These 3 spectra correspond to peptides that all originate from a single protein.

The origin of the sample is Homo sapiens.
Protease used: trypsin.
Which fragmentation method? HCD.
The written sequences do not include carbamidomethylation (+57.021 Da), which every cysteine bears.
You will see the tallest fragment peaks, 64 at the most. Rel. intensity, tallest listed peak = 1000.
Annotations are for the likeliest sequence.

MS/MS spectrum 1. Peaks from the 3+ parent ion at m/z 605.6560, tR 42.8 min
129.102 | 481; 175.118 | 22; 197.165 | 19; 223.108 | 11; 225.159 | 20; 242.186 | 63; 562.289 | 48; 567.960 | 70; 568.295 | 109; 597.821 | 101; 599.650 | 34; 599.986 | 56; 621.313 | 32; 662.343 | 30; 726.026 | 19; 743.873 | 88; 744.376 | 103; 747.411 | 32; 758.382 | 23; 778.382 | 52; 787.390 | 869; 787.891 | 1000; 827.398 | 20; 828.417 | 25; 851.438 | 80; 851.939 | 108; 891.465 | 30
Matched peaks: y1 = 175.118; b2-NH3 = 225.159; b2 = 242.186; y14+++ = 567.960; y14+++ isotope = 568.295; y10++ = 597.821; parent-H2O+++ = 599.650; parent-H2O+++ isotope = 599.986; y11++ = 662.343; y12++ = 743.873; y12++ isotope = 744.376; y6 = 747.411; y13-H2O++ = 778.382; y13++ = 787.390; y13++ isotope = 787.891; y14++ = 851.438; y14++ isotope = 851.939; y8 = 891.465
Proposed sequence: LKSYEFRGSPFQVTR
Estimated confidence: very strong
Competing matches: n/a

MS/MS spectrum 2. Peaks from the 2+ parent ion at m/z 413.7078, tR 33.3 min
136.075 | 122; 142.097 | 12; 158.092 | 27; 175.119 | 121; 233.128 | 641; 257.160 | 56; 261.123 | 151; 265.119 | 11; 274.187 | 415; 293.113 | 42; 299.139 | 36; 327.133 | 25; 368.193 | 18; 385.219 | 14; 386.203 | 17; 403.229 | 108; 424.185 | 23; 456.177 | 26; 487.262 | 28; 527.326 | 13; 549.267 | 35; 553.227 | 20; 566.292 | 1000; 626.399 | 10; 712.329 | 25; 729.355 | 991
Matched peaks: imm. Y = 136.075; y1-NH3 = 158.092; y1 = 175.119; a2 = 233.128; y2-NH3 = 257.160; b2 = 261.123; YE-CO internal = 265.119; y2 = 274.187; YE internal = 293.113; YY-CO internal = 299.139; YY internal = 327.133; y3-H2O = 385.219; y3-NH3 = 386.203; y3 = 403.229; b3 = 424.185; YYE internal = 456.177; y4-NH3 = 549.267; b4 = 553.227; y4 = 566.292; y5-NH3 = 712.329; y5 = 729.355
Proposed sequence: PYYEVR
Estimated confidence: very strong
Competing matches: n/a

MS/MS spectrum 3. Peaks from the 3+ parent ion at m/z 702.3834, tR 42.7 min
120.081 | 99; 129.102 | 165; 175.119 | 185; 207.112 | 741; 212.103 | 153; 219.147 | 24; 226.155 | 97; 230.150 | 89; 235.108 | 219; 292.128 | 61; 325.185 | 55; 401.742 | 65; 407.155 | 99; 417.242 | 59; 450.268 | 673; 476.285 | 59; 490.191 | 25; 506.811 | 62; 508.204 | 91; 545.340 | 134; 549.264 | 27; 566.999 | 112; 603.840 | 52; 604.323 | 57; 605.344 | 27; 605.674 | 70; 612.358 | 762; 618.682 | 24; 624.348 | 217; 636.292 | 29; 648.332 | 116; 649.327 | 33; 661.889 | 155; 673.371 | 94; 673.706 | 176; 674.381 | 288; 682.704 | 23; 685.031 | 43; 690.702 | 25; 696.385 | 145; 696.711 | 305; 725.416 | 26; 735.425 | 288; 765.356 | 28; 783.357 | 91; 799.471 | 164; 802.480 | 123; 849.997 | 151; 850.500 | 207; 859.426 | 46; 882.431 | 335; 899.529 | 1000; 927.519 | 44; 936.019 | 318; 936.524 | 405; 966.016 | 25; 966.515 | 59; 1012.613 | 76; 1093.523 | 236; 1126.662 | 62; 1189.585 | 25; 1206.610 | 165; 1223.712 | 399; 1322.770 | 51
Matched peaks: imm. F = 120.081; y1 = 175.119; a2 = 207.112; PN internal = 212.103; PK internal = 226.155; TK internal = 230.150; b2 = 235.108; b3 = 292.128; PNL internal = 325.185; y6++ = 401.742; b4 = 407.155; y3 = 417.242; y7++ = 450.268; TKFV internal = 476.285; b5-H2O = 490.191; y8++ = 506.811; b5 = 508.204; y4 = 545.340; y10-NH3++ = 603.840; y15+++ = 605.344; y10++ = 612.358; y16+++ = 624.348; b6 = 636.292; y11++ = 661.889; y17+++ = 673.371; y17+++ isotope = 673.706; y5 = 674.381; parent-H2O+++ = 696.385; parent-NH3+++ = 696.711; PKEKLE internal = 725.416; y12++ = 735.425; b7-H2O = 765.356; b7 = 783.357; y13++ = 799.471; y6 = 802.480; y14++ = 849.997; y14++ isotope = 850.500; b8 = 882.431; y7 = 899.529; y16-NH3++ = 927.519; y16++ = 936.019; y16++ isotope = 936.524; b17++ = 966.016; y8 = 1012.613; b10 = 1093.523; y9 = 1126.662; b11-NH3 = 1189.585; b11 = 1206.610; y10 = 1223.712; y11 = 1322.770
Proposed sequence: SFGDTKFVPNLPKEKLER
Estimated confidence: very strong
Competing matches: n/a

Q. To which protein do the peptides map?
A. Dipeptidyl peptidase 3 (DPP3, Q9NY33).

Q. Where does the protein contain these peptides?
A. SFGDTKFVPNLPKEKLER (108-125), PYYEVR (210-215), LKSYEFRGSPFQVTR (234-248).

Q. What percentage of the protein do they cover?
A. Residues covered: 39; residues in the protein: 737; coverage: 5%.